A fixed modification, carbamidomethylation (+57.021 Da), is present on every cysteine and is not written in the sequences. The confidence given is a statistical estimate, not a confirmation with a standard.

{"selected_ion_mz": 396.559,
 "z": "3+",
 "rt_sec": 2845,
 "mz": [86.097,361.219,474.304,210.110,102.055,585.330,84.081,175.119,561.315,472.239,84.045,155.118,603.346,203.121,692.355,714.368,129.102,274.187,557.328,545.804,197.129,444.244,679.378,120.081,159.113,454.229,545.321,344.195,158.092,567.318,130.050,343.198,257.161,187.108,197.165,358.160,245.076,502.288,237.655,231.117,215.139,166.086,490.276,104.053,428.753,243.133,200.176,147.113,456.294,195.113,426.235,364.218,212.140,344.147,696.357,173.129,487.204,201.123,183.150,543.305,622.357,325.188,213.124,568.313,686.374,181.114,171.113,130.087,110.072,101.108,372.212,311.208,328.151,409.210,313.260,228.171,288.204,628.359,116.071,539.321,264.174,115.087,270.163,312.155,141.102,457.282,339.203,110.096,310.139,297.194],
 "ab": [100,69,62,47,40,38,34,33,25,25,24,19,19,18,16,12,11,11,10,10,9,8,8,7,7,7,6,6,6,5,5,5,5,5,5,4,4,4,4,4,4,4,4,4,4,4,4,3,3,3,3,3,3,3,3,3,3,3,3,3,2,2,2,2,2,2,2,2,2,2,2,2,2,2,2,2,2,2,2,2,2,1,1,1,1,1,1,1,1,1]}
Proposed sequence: KVDELELSVR
Probability: 99%
Chemical formula: C51H90N14O18; Matched intensity: 68%; Bonds covered: 8 of 9; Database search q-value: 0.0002; Stretches of unproven order: K1-V2
Ions assigned: 84.045 = imm(E-H2O), 84.081 = imm(K-NH3), 86.097 = imm(L/I), 101.108 = a1, 102.055 = imm(E), 158.092 = y1-NH3, 159.113 = SV-CO internal, 173.129 = LS-CO internal, 175.119 = y1, 181.114 = y3(2+), 187.108 = SV internal, 200.176 = a2, 201.123 = LS internal, 215.139 = EL-CO internal, 228.171 = b2, 237.655 = y4(2+), 243.133 = EL internal, 245.076 = DE internal, 257.161 = y2-NH3, 274.187 = y2, 325.188 = b3-H2O, 343.198 = b3, 344.147 = VDE internal, 344.195 = y3-NH3, 358.160 = DEL internal, 361.219 = y3, 444.244 = a4, 454.229 = b4-H2O, 456.294 = y4-H2O, 457.282 = y4-NH3, 472.239 = b4, 474.304 = y4, 487.204 = DELE internal, 557.328 = a5, 567.318 = b5-H2O, 585.330 = b5, 603.346 = y5, 686.374 = a6, 696.357 = b6-H2O, 714.368 = b6

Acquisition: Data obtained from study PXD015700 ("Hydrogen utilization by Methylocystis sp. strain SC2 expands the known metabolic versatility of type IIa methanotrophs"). Material from Methylocystis hydrogenophila was analysed. The study tests whether the type IIa methanotroph Methylocystis sp. strain SC2 can use hydrogen together with methane to raise biomass and protein yield. Cultures were grown at different CH4/O2 ratios with or without added H2, and their proteomes were compared by label-free proteomics. Conditions of this sample: strain: SC2; material: cells. Proteolysis: trypsin. MS used: Q Exactive.